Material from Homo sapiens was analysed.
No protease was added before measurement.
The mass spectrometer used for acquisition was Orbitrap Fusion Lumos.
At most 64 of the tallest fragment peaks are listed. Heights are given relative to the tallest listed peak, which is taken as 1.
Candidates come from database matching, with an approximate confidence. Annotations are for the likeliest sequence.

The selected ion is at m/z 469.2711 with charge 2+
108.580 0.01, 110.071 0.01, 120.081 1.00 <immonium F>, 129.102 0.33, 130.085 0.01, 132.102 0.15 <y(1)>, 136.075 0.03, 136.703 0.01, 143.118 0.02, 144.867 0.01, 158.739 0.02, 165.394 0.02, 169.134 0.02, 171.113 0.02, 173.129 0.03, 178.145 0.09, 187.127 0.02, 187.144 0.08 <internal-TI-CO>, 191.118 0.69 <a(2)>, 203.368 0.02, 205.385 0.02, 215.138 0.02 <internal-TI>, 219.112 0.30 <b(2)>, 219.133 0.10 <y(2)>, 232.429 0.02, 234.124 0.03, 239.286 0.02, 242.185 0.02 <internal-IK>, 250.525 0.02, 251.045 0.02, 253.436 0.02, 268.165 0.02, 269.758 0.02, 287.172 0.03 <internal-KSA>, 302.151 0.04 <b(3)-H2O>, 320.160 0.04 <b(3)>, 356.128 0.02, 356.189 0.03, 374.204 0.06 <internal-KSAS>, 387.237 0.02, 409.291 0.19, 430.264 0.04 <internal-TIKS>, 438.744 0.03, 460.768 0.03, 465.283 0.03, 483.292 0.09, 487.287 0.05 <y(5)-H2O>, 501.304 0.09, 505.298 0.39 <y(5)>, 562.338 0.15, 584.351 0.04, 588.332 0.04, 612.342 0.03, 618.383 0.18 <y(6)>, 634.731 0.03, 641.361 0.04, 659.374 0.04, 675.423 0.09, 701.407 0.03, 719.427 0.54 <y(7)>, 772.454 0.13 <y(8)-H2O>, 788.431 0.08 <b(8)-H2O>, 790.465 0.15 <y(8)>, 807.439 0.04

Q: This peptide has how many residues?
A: Length: 9 residues.

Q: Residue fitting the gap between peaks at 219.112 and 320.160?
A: Gap 101.048: threonine (T), residue mass 101.048.

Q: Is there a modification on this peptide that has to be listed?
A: None to report.

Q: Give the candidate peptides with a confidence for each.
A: FATIKSASL [0.99]

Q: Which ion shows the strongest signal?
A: The peak at m/z 120.081 is assigned to immonium F, which represents the immonium ion of phenylalanine.

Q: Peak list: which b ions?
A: b2 and b3.

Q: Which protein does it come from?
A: Serine/threonine-protein kinase TAO3 (TAOK3, Q9H2K8), residues 435 to 443.

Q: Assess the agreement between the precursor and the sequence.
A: The deviation from the calculated m/z of 469.2713 is -0.4 ppm.